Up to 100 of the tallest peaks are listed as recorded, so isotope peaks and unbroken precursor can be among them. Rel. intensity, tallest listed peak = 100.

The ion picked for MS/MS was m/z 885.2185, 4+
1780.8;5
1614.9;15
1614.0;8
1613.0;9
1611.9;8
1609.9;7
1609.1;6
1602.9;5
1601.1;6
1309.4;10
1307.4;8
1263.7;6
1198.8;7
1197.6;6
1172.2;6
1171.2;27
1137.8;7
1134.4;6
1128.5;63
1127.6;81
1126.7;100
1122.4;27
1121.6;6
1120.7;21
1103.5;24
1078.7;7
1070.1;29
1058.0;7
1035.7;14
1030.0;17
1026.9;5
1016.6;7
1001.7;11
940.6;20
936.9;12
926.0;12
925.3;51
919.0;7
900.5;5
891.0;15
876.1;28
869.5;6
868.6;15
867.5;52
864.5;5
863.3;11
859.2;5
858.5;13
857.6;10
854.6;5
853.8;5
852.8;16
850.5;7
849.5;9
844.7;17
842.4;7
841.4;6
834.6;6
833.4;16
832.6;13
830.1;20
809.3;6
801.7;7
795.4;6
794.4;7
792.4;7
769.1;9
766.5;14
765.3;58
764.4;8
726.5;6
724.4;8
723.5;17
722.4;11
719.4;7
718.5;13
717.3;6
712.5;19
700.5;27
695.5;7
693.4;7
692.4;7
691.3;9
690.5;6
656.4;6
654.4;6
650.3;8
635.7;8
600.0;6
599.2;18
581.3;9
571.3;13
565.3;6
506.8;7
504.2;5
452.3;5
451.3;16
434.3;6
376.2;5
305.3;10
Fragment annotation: 451.3 y1 +K[TMTpro], 571.3 y4^2 +EEK[TMTpro], 700.5 y6^2 +EE, 830.1 y9^2 +GSD, 936.9 y11^2 +DV, 1001.7 y12^2 +E, 1058.0 y13^2 +I, 1122.4 y14^2 +E, 1171.2 y15^2 +P, 925.3 y16^3 +K[TMTpro], 1035.7 y19^3 +SED, 650.3 b3 +[TMTpro]-ESE, 765.3 b4 +D, 1197.6 b5 +K[TMTpro], 599.2 b5^2, 712.5 b7^2 +PE, 769.1 b8^2 +I, 833.4 b9^2 +E, 1780.8 b10 +D, 891.0 b10^2, 940.6 b11^2 +V, 1070.1 b14^2 +GSD, 1263.7 b17^2 +EEE, 452.3 y1 iso1, 766.5 b4 iso1
Potential peptides:
1. [TMTpro]-ESEDK[TMTpro]PEIEDVGSDEEEEK[TMTpro]K[TMTpro] - 0.99
Modified residues: a TMTpro tag on the N-terminus, a TMTpro tag on K5, a TMTpro tag on K19 and a TMTpro tag on K20
Formula: C126[13C]28H249N27[15N]8O57
Mass error: +2.4 ppm
Explained intensity: 33%
Backbone bonds with an ion: 14 of 19
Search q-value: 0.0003
Species: Homo sapiens
Observed mass: 3536.845 Da

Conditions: The sample derives from Homo sapiens. The sample was digested using trypsin. The mass spectrometer used was Q Exactive HF, with CID as the fragmentation method. Fragment masses are of low resolution, good to about 0.5 m/z.